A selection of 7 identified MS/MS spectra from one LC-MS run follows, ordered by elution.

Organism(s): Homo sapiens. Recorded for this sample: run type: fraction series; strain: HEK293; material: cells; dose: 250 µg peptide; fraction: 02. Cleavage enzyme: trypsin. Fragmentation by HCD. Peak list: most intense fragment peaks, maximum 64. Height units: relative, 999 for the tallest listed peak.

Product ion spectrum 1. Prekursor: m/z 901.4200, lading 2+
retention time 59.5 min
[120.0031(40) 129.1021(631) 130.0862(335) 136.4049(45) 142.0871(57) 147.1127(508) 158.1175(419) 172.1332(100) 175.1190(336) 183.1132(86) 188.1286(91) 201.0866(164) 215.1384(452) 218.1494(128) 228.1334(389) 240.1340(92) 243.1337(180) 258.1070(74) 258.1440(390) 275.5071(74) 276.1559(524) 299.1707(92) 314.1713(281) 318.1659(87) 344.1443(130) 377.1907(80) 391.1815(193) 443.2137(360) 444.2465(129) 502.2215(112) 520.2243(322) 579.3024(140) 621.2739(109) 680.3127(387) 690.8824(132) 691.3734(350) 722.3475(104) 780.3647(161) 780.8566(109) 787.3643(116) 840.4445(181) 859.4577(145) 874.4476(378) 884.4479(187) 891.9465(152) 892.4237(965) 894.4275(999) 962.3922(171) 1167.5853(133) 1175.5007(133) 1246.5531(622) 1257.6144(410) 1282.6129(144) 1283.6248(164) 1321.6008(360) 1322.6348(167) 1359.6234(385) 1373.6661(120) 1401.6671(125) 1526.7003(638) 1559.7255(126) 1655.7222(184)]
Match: ELAQ(+0.98)IAGRPTEDEDEK
Match probability: 99%
Close rivals: none
Mass error: -6.8 ppm
Interpreted peaks:
[120.0031(40) [none] 129.1021(631) [y1-18] 130.0862(335) [y1-17] 136.4049(45) [none] 142.0871(57) [none] 147.1127(508) [y1] 158.1175(419) [none] 172.1332(100) [none] 175.1190(336) [none] 183.1132(86) [none] 188.1286(91) [none] 201.0866(164) [internal-AQ(+0.98)] 215.1384(452) [a2] 218.1494(128) [none] 228.1334(389) [none] 240.1340(92) [none] 243.1337(180) [b2] 258.1070(74) [none] 258.1440(390) [y2-18] 275.5071(74) [none] 276.1559(524) [y2] 299.1707(92) [none] 314.1713(281) [b3] 318.1659(87) [none] 344.1443(130) [none] 377.1907(80) [none] 391.1815(193) [y3] 443.2137(360) [b4] 444.2465(129) [none] 502.2215(112) [y4-18] 520.2243(322) [y4] 579.3024(140) [none] 621.2739(109) [none] 680.3127(387) [y12(2+)] 690.8824(132) [none] 691.3734(350) [none] 722.3475(104) [none] 780.3647(161) [y14(2+)] 780.8566(109) [none] 787.3643(116) [none] 840.4445(181) [b8] 859.4577(145) [none] 874.4476(378) [none] 884.4479(187) [none] 891.9465(152) [none] 892.4237(965) [precursor-18(2+)] 894.4275(999) [none] 962.3922(171) [y8] 1167.5853(133) [b11] 1175.5007(133) [y10] 1246.5531(622) [y11] 1257.6144(410) [none] 1282.6129(144) [b12] 1283.6248(164) [b12 M+1] 1321.6008(360) [none] 1322.6348(167) [none] 1359.6234(385) [y12] 1373.6661(120) [none] 1401.6671(125) [none] 1526.7003(638) [b14] 1559.7255(126) [y14] 1655.7222(184) [b15]]

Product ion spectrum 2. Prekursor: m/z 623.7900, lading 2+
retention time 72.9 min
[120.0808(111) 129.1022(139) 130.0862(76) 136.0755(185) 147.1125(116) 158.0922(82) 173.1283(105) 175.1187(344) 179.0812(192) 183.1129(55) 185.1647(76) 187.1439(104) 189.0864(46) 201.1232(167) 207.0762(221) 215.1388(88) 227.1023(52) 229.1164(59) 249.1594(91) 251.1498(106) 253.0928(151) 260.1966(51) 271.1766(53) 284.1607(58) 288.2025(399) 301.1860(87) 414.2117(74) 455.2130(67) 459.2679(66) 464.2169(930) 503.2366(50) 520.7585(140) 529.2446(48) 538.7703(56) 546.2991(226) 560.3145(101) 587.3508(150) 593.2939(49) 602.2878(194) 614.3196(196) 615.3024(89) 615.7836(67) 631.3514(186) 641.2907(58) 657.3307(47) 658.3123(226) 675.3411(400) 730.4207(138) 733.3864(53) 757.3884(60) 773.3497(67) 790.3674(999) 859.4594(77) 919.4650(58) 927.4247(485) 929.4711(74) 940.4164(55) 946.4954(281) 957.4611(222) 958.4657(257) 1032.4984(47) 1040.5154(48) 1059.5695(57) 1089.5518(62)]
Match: (+43.01)-YLHDESGLNR
Match probability: 98%
Close rivals: none
Mass error: -6.7 ppm
Interpreted peaks:
[120.0808(111) [none] 129.1022(139) [none] 130.0862(76) [none] 136.0755(185) [Imm-Y] 147.1125(116) [none] 158.0922(82) [y1-17] 173.1283(105) [none] 175.1187(344) [y1] 179.0812(192) [a1] 183.1129(55) [none] 185.1647(76) [none] 187.1439(104) [none] 189.0864(46) [none] 201.1232(167) [none] 207.0762(221) [b1] 215.1388(88) [none] 227.1023(52) [none] 229.1164(59) [none] 249.1594(91) [none] 251.1498(106) [internal-LH] 253.0928(151) [internal-HD] 260.1966(51) [none] 271.1766(53) [none] 284.1607(58) [none] 288.2025(399) [none] 301.1860(87) [none] 414.2117(74) [none] 455.2130(67) [y8-18(2+)] 459.2679(66) [y4] 464.2169(930) [y8(2+)] 503.2366(50) [none] 520.7585(140) [y9(2+)] 529.2446(48) [none] 538.7703(56) [none] 546.2991(226) [y5] 560.3145(101) [none] 587.3508(150) [none] 593.2939(49) [none] 602.2878(194) [none] 614.3196(196) [none] 615.3024(89) [none] 615.7836(67) [none] 631.3514(186) [none] 641.2907(58) [none] 657.3307(47) [y6-18] 658.3123(226) [y6-17] 675.3411(400) [y6] 730.4207(138) [none] 733.3864(53) [none] 757.3884(60) [none] 773.3497(67) [none] 790.3674(999) [y7] 859.4594(77) [none] 919.4650(58) [none] 927.4247(485) [y8] 929.4711(74) [none] 940.4164(55) [b8-18] 946.4954(281) [none] 957.4611(222) [none] 958.4657(257) [none] 1032.4984(47) [none] 1040.5154(48) [y9] 1059.5695(57) [none] 1089.5518(62) [none]]

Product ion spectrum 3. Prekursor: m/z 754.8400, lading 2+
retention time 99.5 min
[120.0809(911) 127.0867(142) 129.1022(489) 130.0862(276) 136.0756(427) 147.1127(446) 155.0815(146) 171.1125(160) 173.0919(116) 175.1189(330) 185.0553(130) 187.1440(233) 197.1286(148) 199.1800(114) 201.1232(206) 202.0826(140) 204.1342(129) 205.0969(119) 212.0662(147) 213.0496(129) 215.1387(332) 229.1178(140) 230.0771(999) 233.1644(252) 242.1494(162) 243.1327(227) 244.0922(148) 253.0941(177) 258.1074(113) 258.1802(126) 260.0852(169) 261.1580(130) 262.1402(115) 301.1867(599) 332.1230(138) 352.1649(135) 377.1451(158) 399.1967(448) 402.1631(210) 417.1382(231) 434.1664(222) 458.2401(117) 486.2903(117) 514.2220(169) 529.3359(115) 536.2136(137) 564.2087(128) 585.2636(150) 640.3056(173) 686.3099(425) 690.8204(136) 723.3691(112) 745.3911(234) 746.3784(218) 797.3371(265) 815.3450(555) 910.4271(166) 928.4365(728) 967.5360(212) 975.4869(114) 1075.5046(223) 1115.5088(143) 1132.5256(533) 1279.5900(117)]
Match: DNFGFIETAN(+0.98)HDK
Match probability: 90%
Close rivals: none
Mass error: +5.0 ppm
Interpreted peaks:
[120.0809(911) [Imm-F] 127.0867(142) [none] 129.1022(489) [y1-18] 130.0862(276) [y1-17] 136.0756(427) [none] 147.1127(446) [y1] 155.0815(146) [internal-TA-18] 171.1125(160) [none] 173.0919(116) [internal-TA] 175.1189(330) [none] 185.0553(130) [none] 187.1440(233) [none] 197.1286(148) [none] 199.1800(114) [none] 201.1232(206) [none] 202.0826(140) [a2] 204.1342(129) [none] 205.0969(119) [internal-FG] 212.0662(147) [b2-18] 213.0496(129) [b2-17] 215.1387(332) [internal-IE-28] 229.1178(140) [none] 230.0771(999) [b2] 233.1644(252) [internal-FI-28] 242.1494(162) [none] 243.1327(227) [internal-IE] 244.0922(148) [none] 253.0941(177) [internal-N(+0.98)H] 258.1074(113) [none] 258.1802(126) [none] 260.0852(169) [none] 261.1580(130) [internal-FI] 262.1402(115) [y2] 301.1867(599) [none] 332.1230(138) [none] 352.1649(135) [internal-FGF] 377.1451(158) [b3] 399.1967(448) [y3] 402.1631(210) [none] 417.1382(231) [b4-17] 434.1664(222) [b4] 458.2401(117) [none] 486.2903(117) [none] 514.2220(169) [y4] 529.3359(115) [none] 536.2136(137) [none] 564.2087(128) [b5-17] 585.2636(150) [y5] 640.3056(173) [y11(2+)] 686.3099(425) [y6] 690.8204(136) [none] 723.3691(112) [none] 745.3911(234) [none] 746.3784(218) [none] 797.3371(265) [y7-18] 815.3450(555) [y7] 910.4271(166) [y8-18] 928.4365(728) [y8] 967.5360(212) [none] 975.4869(114) [none] 1075.5046(223) [y9] 1115.5088(143) [y10-17] 1132.5256(533) [y10] 1279.5900(117) [y11]]

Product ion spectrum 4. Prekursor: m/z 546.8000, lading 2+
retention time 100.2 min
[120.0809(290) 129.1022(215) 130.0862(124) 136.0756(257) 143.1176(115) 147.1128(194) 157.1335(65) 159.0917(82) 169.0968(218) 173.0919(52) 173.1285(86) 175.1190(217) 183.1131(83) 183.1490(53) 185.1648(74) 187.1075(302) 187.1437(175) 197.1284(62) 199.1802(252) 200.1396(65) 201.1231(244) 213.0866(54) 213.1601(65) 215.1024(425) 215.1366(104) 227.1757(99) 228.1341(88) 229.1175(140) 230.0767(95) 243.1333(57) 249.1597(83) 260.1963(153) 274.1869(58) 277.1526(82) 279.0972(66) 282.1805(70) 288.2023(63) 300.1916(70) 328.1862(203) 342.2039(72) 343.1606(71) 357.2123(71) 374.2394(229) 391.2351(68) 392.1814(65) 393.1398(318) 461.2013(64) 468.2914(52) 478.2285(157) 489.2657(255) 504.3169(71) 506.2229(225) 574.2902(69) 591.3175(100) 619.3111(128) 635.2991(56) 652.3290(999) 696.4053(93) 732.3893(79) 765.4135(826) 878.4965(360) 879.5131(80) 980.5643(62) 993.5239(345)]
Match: VDILYN(+0.98)NIK
Match probability: 95%
Close rivals: none
Mass error: -0.8 ppm
Interpreted peaks:
[120.0809(290) [none] 129.1022(215) [y1-18] 130.0862(124) [y1-17] 136.0756(257) [Imm-Y] 143.1176(115) [none] 147.1128(194) [y1] 157.1335(65) [none] 159.0917(82) [none] 169.0968(218) [none] 173.0919(52) [none] 173.1285(86) [none] 175.1190(217) [none] 183.1131(83) [none] 183.1490(53) [none] 185.1648(74) [none] 187.1075(302) [a2] 187.1437(175) [none] 197.1284(62) [none] 199.1802(252) [internal-IL-28] 200.1396(65) [internal-NI-28] 201.1231(244) [internal-DI-28] 213.0866(54) [none] 213.1601(65) [none] 215.1024(425) [b2] 215.1366(104) [none] 227.1757(99) [internal-IL] 228.1341(88) [internal-NI] 229.1175(140) [internal-DI] 230.0767(95) [internal-N(+0.98)N] 243.1333(57) [none] 249.1597(83) [internal-LY-28] 260.1963(153) [y2] 274.1869(58) [none] 277.1526(82) [internal-LY] 279.0972(66) [internal-YN(+0.98)] 282.1805(70) [none] 288.2023(63) [none] 300.1916(70) [a3] 328.1862(203) [b3] 342.2039(72) [internal-DIL] 343.1606(71) [internal-N(+0.98)NI] 357.2123(71) [y3-17] 374.2394(229) [y3] 391.2351(68) [none] 392.1814(65) [internal-LYN(+0.98)] 393.1398(318) [internal-YN(+0.98)N] 461.2013(64) [none] 468.2914(52) [none] 478.2285(157) [none] 489.2657(255) [y4] 504.3169(71) [none] 506.2229(225) [internal-LYN(+0.98)N] 574.2902(69) [none] 591.3175(100) [none] 619.3111(128) [none] 635.2991(56) [y5-17] 652.3290(999) [y5] 696.4053(93) [none] 732.3893(79) [none] 765.4135(826) [y6] 878.4965(360) [y7] 879.5131(80) [none] 980.5643(62) [none] 993.5239(345) [y8]]

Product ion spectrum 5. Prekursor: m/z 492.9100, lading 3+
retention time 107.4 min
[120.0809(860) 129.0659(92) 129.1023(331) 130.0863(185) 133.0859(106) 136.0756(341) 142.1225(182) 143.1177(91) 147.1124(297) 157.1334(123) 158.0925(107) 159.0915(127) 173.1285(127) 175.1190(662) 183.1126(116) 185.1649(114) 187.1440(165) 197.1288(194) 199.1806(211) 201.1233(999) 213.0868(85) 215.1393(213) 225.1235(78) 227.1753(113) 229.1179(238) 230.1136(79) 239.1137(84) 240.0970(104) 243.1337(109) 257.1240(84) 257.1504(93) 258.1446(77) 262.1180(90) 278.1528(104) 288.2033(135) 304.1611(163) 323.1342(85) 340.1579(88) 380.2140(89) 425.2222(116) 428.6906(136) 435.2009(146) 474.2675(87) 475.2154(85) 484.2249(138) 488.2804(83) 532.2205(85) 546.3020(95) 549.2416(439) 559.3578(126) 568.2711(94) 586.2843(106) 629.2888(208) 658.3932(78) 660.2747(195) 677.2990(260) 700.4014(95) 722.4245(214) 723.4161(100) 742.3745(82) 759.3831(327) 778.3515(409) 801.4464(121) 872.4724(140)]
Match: DIQQTLTQNMER
Match probability: 90%
Close rivals: none
Mass error: +2.9 ppm
Interpreted peaks:
[120.0809(860) [none] 129.0659(92) [none] 129.1023(331) [none] 130.0863(185) [none] 133.0859(106) [none] 136.0756(341) [none] 142.1225(182) [none] 143.1177(91) [none] 147.1124(297) [none] 157.1334(123) [none] 158.0925(107) [y1-17] 159.0915(127) [none] 173.1285(127) [none] 175.1190(662) [y1] 183.1126(116) [none] 185.1649(114) [none] 187.1440(165) [none] 197.1288(194) [none] 199.1806(211) [none] 201.1233(999) [a2] 213.0868(85) [none] 215.1393(213) [none] 225.1235(78) [none] 227.1753(113) [none] 229.1179(238) [b2] 230.1136(79) [none] 239.1137(84) [none] 240.0970(104) [none] 243.1337(109) [none] 257.1240(84) [none] 257.1504(93) [none] 258.1446(77) [none] 262.1180(90) [none] 278.1528(104) [none] 288.2033(135) [none] 304.1611(163) [y2] 323.1342(85) [none] 340.1579(88) [none] 380.2140(89) [none] 425.2222(116) [none] 428.6906(136) [none] 435.2009(146) [y3] 474.2675(87) [none] 475.2154(85) [none] 484.2249(138) [none] 488.2804(83) [none] 532.2205(85) [y4-17] 546.3020(95) [none] 549.2416(439) [y4] 559.3578(126) [none] 568.2711(94) [b5-18] 586.2843(106) [b5] 629.2888(208) [none] 658.3932(78) [none] 660.2747(195) [y5-17] 677.2990(260) [y5] 700.4014(95) [none] 722.4245(214) [none] 723.4161(100) [none] 742.3745(82) [none] 759.3831(327) [none] 778.3515(409) [y6] 801.4464(121) [none] 872.4724(140) [none]]

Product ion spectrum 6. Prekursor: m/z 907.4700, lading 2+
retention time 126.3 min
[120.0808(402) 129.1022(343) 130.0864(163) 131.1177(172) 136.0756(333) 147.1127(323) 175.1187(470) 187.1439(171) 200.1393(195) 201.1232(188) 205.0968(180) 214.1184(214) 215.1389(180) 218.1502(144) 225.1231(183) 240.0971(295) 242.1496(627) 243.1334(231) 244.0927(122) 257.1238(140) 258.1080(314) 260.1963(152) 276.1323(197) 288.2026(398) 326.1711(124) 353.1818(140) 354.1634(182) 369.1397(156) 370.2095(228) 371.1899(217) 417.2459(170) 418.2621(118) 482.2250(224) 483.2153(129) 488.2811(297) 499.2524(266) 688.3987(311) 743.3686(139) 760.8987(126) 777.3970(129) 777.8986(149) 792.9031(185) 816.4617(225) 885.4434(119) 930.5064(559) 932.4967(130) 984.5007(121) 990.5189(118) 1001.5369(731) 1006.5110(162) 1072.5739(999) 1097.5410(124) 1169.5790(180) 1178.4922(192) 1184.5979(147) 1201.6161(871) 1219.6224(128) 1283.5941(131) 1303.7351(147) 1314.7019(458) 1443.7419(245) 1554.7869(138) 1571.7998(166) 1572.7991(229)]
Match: LQQELEAANQSLAELR via the M+1 peak
Match probability: 90%
Close rivals: none
Interpreted peaks:
[120.0808(402) [none] 129.1022(343) [none] 130.0864(163) [none] 131.1177(172) [none] 136.0756(333) [none] 147.1127(323) [none] 175.1187(470) [y1] 187.1439(171) [none] 200.1393(195) [none] 201.1232(188) [internal-SL] 205.0968(180) [none] 214.1184(214) [none] 215.1389(180) [internal-EL-28] 218.1502(144) [none] 225.1231(183) [b2-17] 240.0971(295) [internal-QE-18] 242.1496(627) [b2] 243.1334(231) [internal-EL] 244.0927(122) [none] 257.1238(140) [internal-QQ] 258.1080(314) [internal-QE] 260.1963(152) [none] 276.1323(197) [none] 288.2026(398) [y2] 326.1711(124) [none] 353.1818(140) [b3-17] 354.1634(182) [none] 369.1397(156) [none] 370.2095(228) [b3] 371.1899(217) [internal-QEL] 417.2459(170) [y3] 418.2621(118) [none] 482.2250(224) [b4-17] 483.2153(129) [none] 488.2811(297) [y4] 499.2524(266) [b4] 688.3987(311) [y6] 743.3686(139) [none] 760.8987(126) [none] 777.3970(129) [y14-18(2+)] 777.8986(149) [y14-17(2+)] 792.9031(185) [none] 816.4617(225) [y7] 885.4434(119) [none] 930.5064(559) [y8] 932.4967(130) [none] 984.5007(121) [none] 990.5189(118) [none] 1001.5369(731) [y9] 1006.5110(162) [none] 1072.5739(999) [y10] 1097.5410(124) [none] 1169.5790(180) [none] 1178.4922(192) [none] 1184.5979(147) [y11-17] 1201.6161(871) [y11] 1219.6224(128) [none] 1283.5941(131) [none] 1303.7351(147) [none] 1314.7019(458) [y12] 1443.7419(245) [y13] 1554.7869(138) [y14-17] 1571.7998(166) [y14] 1572.7991(229) [y14 M+1]]

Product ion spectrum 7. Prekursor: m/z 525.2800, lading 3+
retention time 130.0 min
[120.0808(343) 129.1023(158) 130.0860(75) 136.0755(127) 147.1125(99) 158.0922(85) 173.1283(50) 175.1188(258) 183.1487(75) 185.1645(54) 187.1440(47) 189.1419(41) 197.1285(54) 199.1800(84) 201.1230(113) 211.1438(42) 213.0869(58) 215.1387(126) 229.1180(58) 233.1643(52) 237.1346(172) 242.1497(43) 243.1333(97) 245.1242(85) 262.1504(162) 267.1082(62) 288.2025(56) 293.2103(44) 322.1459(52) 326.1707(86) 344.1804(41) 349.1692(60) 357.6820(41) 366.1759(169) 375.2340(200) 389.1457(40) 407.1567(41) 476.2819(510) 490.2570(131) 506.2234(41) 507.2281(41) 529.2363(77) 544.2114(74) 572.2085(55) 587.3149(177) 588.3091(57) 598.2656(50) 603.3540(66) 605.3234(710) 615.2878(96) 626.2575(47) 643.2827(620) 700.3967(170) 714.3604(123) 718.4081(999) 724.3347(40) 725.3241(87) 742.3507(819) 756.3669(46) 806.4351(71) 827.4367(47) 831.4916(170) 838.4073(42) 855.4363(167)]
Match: VHEYNVLLETLSR via the M+1 peak
Match probability: 90%
Close rivals: none
Interpreted peaks:
[120.0808(343) [none] 129.1023(158) [none] 130.0860(75) [none] 136.0755(127) [Imm-Y] 147.1125(99) [none] 158.0922(85) [y1-17] 173.1283(50) [internal-LS-28] 175.1188(258) [y1] 183.1487(75) [none] 185.1645(54) [none] 187.1440(47) [internal-TL-28] 189.1419(41) [none] 197.1285(54) [internal-TL-18] 199.1800(84) [none] 201.1230(113) [internal-LS] 211.1438(42) [none] 213.0869(58) [none] 215.1387(126) [internal-TL] 229.1180(58) [none] 233.1643(52) [none] 237.1346(172) [b2] 242.1497(43) [none] 243.1333(97) [internal-LE] 245.1242(85) [y2-17] 262.1504(162) [y2] 267.1082(62) [internal-HE] 288.2025(56) [none] 293.2103(44) [none] 322.1459(52) [b5(2+)] 326.1707(86) [internal-LET-18] 344.1804(41) [internal-LET] 349.1692(60) [none] 357.6820(41) [none] 366.1759(169) [b3] 375.2340(200) [y3] 389.1457(40) [internal-EYN-18] 407.1567(41) [internal-EYN] 476.2819(510) [y4] 490.2570(131) [none] 506.2234(41) [internal-EYNV] 507.2281(41) [internal-EYNV M+1] 529.2363(77) [b4] 544.2114(74) [internal-HEYN] 572.2085(55) [none] 587.3149(177) [y5-18] 588.3091(57) [none] 598.2656(50) [none] 603.3540(66) [none] 605.3234(710) [y5] 615.2878(96) [a5] 626.2575(47) [b5-17] 643.2827(620) [b5] 700.3967(170) [y6-18] 714.3604(123) [a6] 718.4081(999) [y6] 724.3347(40) [b6-18] 725.3241(87) [b6-17] 742.3507(819) [b6] 756.3669(46) [none] 806.4351(71) [none] 827.4367(47) [a7] 831.4916(170) [y7] 838.4073(42) [b7-17] 855.4363(167) [b7]]